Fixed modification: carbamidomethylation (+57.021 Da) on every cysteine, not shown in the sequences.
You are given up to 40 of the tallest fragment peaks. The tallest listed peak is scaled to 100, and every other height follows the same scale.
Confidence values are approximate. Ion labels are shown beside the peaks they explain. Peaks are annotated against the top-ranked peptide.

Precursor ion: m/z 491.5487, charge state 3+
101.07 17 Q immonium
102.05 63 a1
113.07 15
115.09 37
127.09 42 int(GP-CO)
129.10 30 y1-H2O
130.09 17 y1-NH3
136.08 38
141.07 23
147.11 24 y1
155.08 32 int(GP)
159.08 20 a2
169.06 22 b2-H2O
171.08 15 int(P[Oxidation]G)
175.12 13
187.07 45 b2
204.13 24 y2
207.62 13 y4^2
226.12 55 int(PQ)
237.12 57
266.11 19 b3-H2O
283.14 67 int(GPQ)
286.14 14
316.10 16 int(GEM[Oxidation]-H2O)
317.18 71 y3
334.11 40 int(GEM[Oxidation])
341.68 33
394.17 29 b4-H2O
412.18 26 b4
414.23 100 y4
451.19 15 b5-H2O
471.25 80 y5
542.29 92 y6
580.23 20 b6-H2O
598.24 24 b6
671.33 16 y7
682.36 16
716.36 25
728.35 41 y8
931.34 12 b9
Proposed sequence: EGPQGEM[Oxidation]GEAGPP[Oxidation]GK
Estimated confidence: 0.90
Modifications: oxidation on M7 and oxidation on P13
Share of listed intensity explained: 80%
Bond coverage: 11 of 14
Source protein: Bm2854 (Bm2854, A0A0K0J7S1)
Position in protein: 153-167
Measured neutral mass: 1471.624 Da

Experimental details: The sample was prepared from Brugia malayi. The sample: material: whole worms; time: adult male; treatment: PNGase F deglycosylation in 18O water; extract: total tryptic peptides (no enrichment). The proteins were cleaved with trypsin. The data come from Q Exactive.